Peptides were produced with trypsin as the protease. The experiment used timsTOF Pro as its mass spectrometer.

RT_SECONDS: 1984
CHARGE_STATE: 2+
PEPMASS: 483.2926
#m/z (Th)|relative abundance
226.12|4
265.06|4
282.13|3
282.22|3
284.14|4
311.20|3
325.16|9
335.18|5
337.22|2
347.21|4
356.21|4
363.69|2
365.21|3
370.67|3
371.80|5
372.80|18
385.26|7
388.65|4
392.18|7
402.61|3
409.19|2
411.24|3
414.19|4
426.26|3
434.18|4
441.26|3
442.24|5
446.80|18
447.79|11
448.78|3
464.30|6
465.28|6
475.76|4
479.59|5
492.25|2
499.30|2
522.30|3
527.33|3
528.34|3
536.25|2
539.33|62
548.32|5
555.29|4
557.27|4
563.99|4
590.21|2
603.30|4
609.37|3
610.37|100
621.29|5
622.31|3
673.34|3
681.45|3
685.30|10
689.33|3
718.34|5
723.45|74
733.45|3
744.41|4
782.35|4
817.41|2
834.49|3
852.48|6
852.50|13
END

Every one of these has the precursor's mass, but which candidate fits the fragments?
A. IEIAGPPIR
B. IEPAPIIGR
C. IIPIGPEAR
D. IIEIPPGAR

Candidate A: IEIAGPPIR.

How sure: 0.99
Labelled peaks: 385.26 y(3), 539.33 y(5), 610.37 y(6), 723.45 y(7), 852.50 y(8), 464.30 y(4)-H2O, 465.28 y(4)-NH3, 834.49 y(8)-H2O, 226.12 internal AGP